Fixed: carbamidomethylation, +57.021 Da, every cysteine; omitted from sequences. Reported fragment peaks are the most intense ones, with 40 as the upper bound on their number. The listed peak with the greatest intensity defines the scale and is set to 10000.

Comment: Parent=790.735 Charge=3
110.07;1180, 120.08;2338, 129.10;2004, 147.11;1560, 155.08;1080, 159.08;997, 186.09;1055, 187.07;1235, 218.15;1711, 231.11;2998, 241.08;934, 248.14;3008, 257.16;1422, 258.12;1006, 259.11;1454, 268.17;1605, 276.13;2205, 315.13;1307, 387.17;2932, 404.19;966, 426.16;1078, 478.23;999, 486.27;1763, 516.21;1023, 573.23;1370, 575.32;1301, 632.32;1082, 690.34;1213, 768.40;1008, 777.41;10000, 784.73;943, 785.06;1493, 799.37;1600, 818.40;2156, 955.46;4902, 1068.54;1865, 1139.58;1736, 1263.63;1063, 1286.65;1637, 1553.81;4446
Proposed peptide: QFQEGAGVPGLFAIHQDATGQAK
Conf.: high
Mods: none
Chemical formula: C105H160N30O33
Monoisotopic mass: 2369.1764 Da
Observed mass: 2369.183 Da
Stretches of unproven order: Q1-F2, E4-V8, P9-L11, A18-Q21
Peak annotations: 110.07 -> imm(H), 120.08 -> imm(F), 129.10 -> y1-H2O, 147.11 -> y1, 155.08 -> internal PG, 159.08 -> internal TG, 186.09 -> internal GQ, 187.07 -> internal EG, 218.15 -> y2, 248.14 -> a2, 259.11 -> b2-NH3, 268.17 -> internal PGL, 276.13 -> b2, 315.13 -> internal QEG, 387.17 -> b3-NH3, 404.19 -> b3, 478.23 -> y9++, 486.27 -> y5-H2O, 516.21 -> b4-NH3, 573.23 -> b5-NH3, 575.32 -> y6, 690.34 -> y7, 777.41 -> y15++, 784.73 -> parent-H2O+++, 785.06 -> parent-NH3+++, 799.37 -> b8-H2O, 818.40 -> y8, 955.46 -> y9, 1068.54 -> y10, 1139.58 -> y11, 1286.65 -> y12, 1553.81 -> y15

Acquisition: Protease: trypsin. Setup: Q Exactive HF, HCD.